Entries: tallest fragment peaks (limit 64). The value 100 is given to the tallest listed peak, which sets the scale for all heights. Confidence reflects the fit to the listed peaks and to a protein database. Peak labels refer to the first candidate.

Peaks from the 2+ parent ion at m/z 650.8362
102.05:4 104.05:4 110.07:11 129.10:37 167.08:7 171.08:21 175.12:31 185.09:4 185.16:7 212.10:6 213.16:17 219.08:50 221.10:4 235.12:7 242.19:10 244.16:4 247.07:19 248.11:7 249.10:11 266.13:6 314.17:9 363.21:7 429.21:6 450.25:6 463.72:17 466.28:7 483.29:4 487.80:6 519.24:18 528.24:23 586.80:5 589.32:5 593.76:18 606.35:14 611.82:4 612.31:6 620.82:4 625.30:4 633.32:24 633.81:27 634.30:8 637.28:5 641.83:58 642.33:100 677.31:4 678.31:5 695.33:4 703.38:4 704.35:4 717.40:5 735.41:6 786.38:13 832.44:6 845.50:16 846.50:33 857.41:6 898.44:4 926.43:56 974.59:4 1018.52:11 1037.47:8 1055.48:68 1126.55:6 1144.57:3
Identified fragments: [(110.07, "imm. H"), (175.12, "y1"), (248.11, "b2-18"), (249.10, "b2-17"), (266.13, "b2"), (450.25, "y3"), (589.32, "y4-17"), (606.35, "y4"), (641.83, "precursor-18^2"), (642.33, "precursor-17^2"), (677.31, "b5-18"), (678.31, "b5-17"), (695.33, "b5"), (704.35, "y5-17"), (832.44, "y6-17"), (1018.52, "y7-17"), (1126.55, "b8")]
Top candidate: QHWKDRFQR, probability 99%
Calculated monoisotopic mass: 1299.6585 Da; Precursor mass error: -0.5 ppm; Explained intensity: 31%; Cleavages seen: 4 of 8; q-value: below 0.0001; Protein: Beta-galactosidase (Amuc_1686, B2UM60); Position in protein: 63-71; Organism: Akkermansia muciniphila; Observed mass: 1299.658 Da; Stretches of unproven order: Q1-H2, W3-D5, F7-Q8

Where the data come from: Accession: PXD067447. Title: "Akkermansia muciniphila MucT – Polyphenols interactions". This one is from Akkermansia muciniphila ATCC BAA-835. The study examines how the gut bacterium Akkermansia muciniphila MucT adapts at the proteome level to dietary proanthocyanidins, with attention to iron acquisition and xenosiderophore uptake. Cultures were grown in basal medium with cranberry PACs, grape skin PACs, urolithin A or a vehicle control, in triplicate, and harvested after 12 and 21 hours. Sample details: strain: MucT (ATCC BAA-835); material: cells; medium: basal medium; treatment: vehicle control; time: 21 h. Proteins were subjected to digestion with trypsin. Fragmentation was carried out by HCD, with Orbitrap Exploris 480 as the instrument.